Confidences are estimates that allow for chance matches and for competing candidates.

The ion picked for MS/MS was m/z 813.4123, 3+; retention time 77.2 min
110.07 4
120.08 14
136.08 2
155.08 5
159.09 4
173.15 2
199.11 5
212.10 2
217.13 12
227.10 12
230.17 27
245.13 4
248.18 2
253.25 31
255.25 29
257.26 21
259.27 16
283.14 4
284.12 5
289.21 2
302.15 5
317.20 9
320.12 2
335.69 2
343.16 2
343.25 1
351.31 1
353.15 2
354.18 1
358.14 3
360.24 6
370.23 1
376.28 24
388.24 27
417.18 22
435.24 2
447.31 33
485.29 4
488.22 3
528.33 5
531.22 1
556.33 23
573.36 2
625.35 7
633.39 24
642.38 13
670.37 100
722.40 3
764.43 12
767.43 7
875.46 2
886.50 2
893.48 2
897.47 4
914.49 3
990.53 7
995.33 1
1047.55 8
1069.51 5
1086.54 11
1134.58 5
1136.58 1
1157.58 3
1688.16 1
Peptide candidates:
  [TMT6plex]-SAPANPFGDAFSGPEMWAK[TMT6plex] - secure, 99%
PTMs: a TMT 6/10/11-plex tag on the N-terminus and a TMT 6/10/11-plex tag on K19 | Elemental formula: C106[13C]8H166N24[15N]2O31S | Intensity explained: 78% | Protein: Hsp70-Hsp90 organizing protein 2 (KIW84_025240, A0A9D4YIN8) | Location: 126-144 | Species: Pisum sativum
Assigned peaks:
| m/z | ion |
|---|---|
| 120.08 | imm F |
| 155.08 | int GP |
| 159.09 | imm W |
| 199.11 | int PE-CO |
| 212.10 | int NP |
| 217.13 | int PF-CO |
| 227.10 | int PE |
| 230.17 | whole tag |
| 245.13 | int PF |
| 283.14 | int PAN |
| 284.12 | int GPE |
| 289.21 | a1 |
| 302.15 | int PFG |
| 317.20 | b1 |
| 320.12 | int FGD |
| 354.18 | int APAN |
| 358.14 | int PEM |
| 360.24 | a2 |
| 370.23 | b2-H2O |
| 376.28 | y1 |
| 388.24 | b2 |
| 417.18 | int PFGD |
| 447.31 | y2 |
| 485.29 | b3 |
| 488.22 | int PFGDA |
| 528.33 | a4 |
| 556.33 | b4 |
| 633.39 | y3 |
| 642.38 | a5 |
| 670.37 | b5 |
| 764.43 | y4 |
| 767.43 | b6 |
| 875.46 | y5-H2O |
| 886.50 | a7 |
| 893.48 | y5 |
| 897.47 | b7-NH3 |
| 914.49 | b7 |
| 990.53 | y6 |
| 1047.55 | y7 |
| 1069.51 | b9-NH3 |
| 1086.54 | b9 |
| 1134.58 | y8 |
| 1157.58 | b10 |

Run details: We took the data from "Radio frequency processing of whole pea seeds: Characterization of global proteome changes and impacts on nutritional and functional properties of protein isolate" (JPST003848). The origin of the sample is Lathyrus oleraceus subsp. oleraceus. Yellow pea seeds were treated with radio frequency processing and the protein isolate was analysed by TMT-labelled global proteomics. Runs are fractions of two TMT plexes; the mixed conditions are labelled within each run. Sample conditions: material: seed protein isolate. The digesting enzyme was trypsin. These spectra were measured on Q Exactive.